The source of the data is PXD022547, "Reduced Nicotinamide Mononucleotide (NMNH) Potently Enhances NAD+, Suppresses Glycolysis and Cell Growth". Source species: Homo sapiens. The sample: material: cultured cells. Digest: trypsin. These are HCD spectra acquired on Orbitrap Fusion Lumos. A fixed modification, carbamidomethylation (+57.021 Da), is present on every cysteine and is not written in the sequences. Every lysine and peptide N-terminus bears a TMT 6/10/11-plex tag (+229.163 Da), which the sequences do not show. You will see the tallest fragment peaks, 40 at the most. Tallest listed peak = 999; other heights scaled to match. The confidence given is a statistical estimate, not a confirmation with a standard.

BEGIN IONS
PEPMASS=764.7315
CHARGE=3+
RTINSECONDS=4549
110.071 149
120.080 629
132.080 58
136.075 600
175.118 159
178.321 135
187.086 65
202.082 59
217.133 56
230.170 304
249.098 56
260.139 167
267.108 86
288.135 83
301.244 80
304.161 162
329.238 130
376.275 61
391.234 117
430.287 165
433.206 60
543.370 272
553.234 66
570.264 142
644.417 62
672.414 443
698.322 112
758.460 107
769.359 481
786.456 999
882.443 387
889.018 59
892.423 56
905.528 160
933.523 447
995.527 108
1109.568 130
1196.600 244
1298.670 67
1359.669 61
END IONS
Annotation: 110.071: H immonium; 120.080: F immonium; 136.075: Y immonium; 175.118: y(1); 202.082: internal SN; 230.170: cleaved tag; 249.098: internal HE-H2O; 267.108: internal HE; 301.244: a(1); 304.161: y(2); 329.238: b(1); 430.287: b(2); 433.206: y(3); 543.370: b(3); 553.234: y(4)-NH3; 570.264: y(4); 644.417: a(4); 672.414: b(4); 698.322: y(5); 758.460: a(5); 769.359: y(6); 786.456: b(5); 882.443: y(7); 905.528: a(6); 933.523: b(6); 995.527: y(8); 1109.568: y(9); 1196.600: y(10); 1359.669: y(11)
Sequence: VTLENFYSNLIAQHEER (confidence 99%)
Modified residues: only the fixed ones | Calculated monoisotopic mass: 2291.1749 Da | Mass error: -1.0 ppm | Cleavages seen: 16 of 16 | Protein: Serine/threonine-protein kinase 38 (STK38, Q15208) | Precursor neutral mass: 2291.173 Da | Residues the ladder does not order: none